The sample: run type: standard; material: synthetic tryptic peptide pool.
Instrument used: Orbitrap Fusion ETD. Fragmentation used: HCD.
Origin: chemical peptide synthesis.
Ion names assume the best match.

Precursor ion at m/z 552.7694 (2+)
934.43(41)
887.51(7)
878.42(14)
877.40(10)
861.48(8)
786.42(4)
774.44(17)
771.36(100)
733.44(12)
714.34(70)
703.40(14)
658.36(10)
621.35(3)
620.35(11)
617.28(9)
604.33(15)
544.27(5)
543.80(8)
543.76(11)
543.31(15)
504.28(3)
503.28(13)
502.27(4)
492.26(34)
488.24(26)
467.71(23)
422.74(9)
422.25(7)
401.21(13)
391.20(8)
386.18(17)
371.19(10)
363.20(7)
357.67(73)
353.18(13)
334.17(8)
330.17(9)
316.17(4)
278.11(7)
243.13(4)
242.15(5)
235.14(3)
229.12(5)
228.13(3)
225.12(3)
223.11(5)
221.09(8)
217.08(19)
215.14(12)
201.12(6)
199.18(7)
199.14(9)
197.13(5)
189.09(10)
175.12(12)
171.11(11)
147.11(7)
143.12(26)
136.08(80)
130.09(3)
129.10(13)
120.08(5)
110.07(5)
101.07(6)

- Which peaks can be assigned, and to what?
  imm Y (136.08); a_2 (143.12); b_2 (171.11); y_1 (175.12); int ES-CO (189.09); int ES (217.08); int GY (221.09); int GYG (278.11); b_3-H2O (316.17); b_3 (334.17); y_6++ (357.67); a_4 (363.20); y_7++ (386.18); b_4 (391.20); y_3 (401.21); y_8++ (467.71); b_5 (488.24); precursor-H2O++ (543.76); precursor-H2O++ iso1 (544.27); b_6 (617.28); y_6 (714.34); y_7 (771.36); y_8 (934.43)

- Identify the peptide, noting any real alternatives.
  LGYGPESPER - 99%

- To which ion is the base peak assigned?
  Assignment for m/z 771.36: y_7, i.e. the last 7 residues (GPESPER), charge 1+.

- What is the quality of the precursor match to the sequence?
  Computed m/z 552.7696, giving -0.4 ppm error.

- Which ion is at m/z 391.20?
  Ion: b_4. m/z: 391.20. Corresponds to the first 4 residues (LGYG), charge 1+.

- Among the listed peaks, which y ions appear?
  y1, y3, y6, y7 and y8.